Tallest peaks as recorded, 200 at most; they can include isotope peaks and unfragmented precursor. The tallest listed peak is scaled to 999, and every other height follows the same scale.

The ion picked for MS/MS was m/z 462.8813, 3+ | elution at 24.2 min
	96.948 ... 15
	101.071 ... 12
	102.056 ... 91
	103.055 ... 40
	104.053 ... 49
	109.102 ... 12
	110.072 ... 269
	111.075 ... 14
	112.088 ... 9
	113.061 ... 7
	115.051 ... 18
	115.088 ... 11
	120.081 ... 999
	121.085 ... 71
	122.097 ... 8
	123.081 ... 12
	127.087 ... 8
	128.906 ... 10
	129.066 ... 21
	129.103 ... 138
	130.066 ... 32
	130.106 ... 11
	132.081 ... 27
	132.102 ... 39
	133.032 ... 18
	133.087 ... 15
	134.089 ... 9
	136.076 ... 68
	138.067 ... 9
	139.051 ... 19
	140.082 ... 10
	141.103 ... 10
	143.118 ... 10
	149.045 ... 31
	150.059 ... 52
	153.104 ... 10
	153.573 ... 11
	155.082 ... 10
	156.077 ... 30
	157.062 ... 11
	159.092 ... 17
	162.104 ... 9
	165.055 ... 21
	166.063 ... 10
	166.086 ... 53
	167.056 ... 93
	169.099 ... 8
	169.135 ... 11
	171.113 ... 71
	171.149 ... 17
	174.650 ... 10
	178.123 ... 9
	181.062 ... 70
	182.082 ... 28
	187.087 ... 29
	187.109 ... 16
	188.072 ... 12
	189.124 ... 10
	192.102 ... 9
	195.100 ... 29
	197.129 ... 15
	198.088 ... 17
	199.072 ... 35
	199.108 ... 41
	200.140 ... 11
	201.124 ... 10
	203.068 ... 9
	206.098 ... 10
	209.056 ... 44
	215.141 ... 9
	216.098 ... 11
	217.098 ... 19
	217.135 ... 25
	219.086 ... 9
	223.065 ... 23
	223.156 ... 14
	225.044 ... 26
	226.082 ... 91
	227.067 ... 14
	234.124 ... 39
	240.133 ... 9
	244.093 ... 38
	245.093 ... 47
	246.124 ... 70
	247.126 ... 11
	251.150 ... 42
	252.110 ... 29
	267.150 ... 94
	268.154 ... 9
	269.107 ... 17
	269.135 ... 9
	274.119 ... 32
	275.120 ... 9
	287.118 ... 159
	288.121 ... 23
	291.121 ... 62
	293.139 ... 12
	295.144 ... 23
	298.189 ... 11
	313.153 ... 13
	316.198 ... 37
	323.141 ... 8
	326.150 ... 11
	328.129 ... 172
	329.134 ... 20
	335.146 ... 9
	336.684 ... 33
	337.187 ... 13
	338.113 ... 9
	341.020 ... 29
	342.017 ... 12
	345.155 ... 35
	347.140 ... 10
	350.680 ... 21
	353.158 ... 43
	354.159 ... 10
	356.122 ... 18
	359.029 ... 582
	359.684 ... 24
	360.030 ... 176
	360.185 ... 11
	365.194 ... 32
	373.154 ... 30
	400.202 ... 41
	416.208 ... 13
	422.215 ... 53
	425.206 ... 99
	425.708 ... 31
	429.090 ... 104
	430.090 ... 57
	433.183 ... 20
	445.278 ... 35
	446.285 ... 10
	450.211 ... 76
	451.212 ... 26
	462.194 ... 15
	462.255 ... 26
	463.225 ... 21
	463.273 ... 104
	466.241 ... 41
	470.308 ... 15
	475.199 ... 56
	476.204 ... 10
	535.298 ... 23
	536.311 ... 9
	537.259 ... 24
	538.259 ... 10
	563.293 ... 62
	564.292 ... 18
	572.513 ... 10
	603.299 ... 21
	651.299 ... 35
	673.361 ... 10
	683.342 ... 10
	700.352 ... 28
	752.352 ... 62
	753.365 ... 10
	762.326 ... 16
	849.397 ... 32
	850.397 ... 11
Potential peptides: {"ENFFPTNHIHM": "99%"}
Elemental formula: C63H87N17O17S | Precursor error: +2.5 ppm | Bonds covered: 8 of 10 | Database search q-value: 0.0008
Assigned peaks: 120.081 immonium F, 110.072 immonium H, 287.118 y2, 425.206 y7++, 226.082 b2-H2O, 102.056 a1, 450.211 int PTNH, 121.085 immonium F isotope, 563.293 int PTNHI, 752.352 y6, 150.059 y1, 104.053 immonium M, 353.158 int TNH, 400.202 y3, 466.241 int TNHI, 244.093 b2, 651.299 y5, 365.194 int NHI, 849.397 y7, 425.708 y7++ isotope, 373.154 b3-H2O, 700.352 int PTNHIH, 451.212 int PTNH isotope, 537.259 y4, 288.121 y2 isotope, 564.292 int PTNHI isotope, 269.107 y2-H2O, 111.075 immonium H isotope, 227.067 b2-NH3, 313.153 int PTN, 850.397 y7 isotope, 216.098 a2, 354.159 int TNH isotope, 538.259 y4 isotope, 269.135 y4++, 335.146 int TNH-H2O

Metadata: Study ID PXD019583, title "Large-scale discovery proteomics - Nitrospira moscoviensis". Material from Nitrospira moscoviensis was analysed. Peptides were produced with chymotrypsin as the protease. MS used: Q Exactive.